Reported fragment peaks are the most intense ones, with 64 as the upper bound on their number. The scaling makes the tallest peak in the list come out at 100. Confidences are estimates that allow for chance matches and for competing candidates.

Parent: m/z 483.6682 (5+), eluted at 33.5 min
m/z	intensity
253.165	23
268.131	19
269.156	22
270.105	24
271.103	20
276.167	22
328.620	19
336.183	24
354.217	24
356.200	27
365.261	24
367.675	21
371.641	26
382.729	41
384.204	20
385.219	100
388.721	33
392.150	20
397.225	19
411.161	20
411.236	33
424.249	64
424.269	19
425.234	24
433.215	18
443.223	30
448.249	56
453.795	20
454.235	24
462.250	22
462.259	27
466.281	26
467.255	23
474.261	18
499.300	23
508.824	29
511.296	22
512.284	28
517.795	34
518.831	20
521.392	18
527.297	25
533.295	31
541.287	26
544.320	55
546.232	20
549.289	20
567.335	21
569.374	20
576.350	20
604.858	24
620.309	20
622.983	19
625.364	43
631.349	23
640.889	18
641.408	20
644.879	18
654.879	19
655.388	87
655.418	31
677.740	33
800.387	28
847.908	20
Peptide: RLDAAKHMWPGDIKAVLDKLH, near certain
Calculated monoisotopic mass: 2413.3053 Da; Error: -0.3 ppm; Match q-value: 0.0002; Neutral mass: 2413.305 Da
Peak identities: 269.156 is y2, 512.284 is y4, 625.364 is y5, 518.831 is y9(2+), 576.350 is y10(2+), 604.858 is y11(2+), 385.219 is b3, 527.297 is b5, 655.388 is b6, 462.250 is b8(2+), 567.335 is y10-H2O(2+), 644.879 is y12-NH3(2+), 253.165 is b2-NH3, 499.300 is a5

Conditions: The sample analysed here came from Mus musculus. Undigested sample; no protease applied. Mass spectrometer: timsTOF HT.